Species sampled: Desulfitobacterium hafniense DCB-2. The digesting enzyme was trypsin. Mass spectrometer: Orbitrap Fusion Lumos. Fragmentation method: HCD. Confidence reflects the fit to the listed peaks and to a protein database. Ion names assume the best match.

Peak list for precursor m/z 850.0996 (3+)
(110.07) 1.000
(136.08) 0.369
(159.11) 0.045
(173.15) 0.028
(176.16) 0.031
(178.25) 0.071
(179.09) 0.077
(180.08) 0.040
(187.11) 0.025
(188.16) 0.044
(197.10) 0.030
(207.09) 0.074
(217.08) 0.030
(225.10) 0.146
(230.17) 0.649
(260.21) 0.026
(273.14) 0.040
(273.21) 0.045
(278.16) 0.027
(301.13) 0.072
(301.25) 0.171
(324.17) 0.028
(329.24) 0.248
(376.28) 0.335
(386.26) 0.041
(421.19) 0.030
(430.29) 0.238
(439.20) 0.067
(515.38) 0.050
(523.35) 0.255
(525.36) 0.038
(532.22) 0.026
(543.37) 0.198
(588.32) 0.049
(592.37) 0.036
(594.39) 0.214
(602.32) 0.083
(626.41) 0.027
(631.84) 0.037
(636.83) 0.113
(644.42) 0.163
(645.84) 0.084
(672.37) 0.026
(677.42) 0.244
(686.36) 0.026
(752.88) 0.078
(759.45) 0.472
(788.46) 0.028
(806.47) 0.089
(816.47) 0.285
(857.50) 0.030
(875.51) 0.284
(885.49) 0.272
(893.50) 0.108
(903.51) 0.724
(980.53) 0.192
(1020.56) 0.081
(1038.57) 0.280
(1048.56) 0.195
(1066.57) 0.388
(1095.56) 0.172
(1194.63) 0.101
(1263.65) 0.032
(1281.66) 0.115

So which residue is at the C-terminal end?
K, that is, lysine.

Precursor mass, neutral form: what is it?
M = (m/z − 1.00728) × 3 = 2547.277 Da.

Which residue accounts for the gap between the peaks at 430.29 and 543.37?
The gap comes to 113.08. The residue that fits is leucine or isoleucine (L/I), residue mass 113.08.

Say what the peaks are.
110.07  immonium H
136.08  immonium Y
159.11  int SV-28
187.11  int SV
197.10  int HS-28
207.09  int HS-18
217.08  int TD
225.10  int HS
230.17  cleaved tag
273.14  int YH-28
301.13  int YH
301.25  a1
324.17  int HSV
329.24  b1
376.28  y1
430.29  b2
439.20  int HSVD
515.38  a3
523.35  y2
525.36  b3-18
543.37  b3
594.39  y3
602.32  b9^2
626.41  b4-18
636.83  b10-18^2
644.42  b4
645.84  b10^2
677.42  y4-64
686.36  b11-18^2
752.88  b12^2
759.45  b5
806.47  y5-64
816.47  b6
875.51  a7
885.49  b7-18
893.50  y6-64
903.51  b7
980.53  y7-64
1038.57  a8
1048.56  b8-18
1066.57  b8
1095.56  y8-64
1194.63  y9-64
1281.66  y10-64

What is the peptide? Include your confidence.
[+229.1629]-VTLTDGSYHSVDSSEM[+15.9949]AFK[+229.1629]
Estimated confidence: high, 99%
Next best: none found

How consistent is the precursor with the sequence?
The calculated m/z comes out at 850.0929, for an error of +7.9 ppm.

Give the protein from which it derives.
Elongation factor G (Dhaf_2972, B8FYS2), residues 541 to 559.

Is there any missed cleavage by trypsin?
Missed sites: 0.

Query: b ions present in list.
b1, b2, b3, b4, b5, b6, b7, b8, b9, b10 and b12.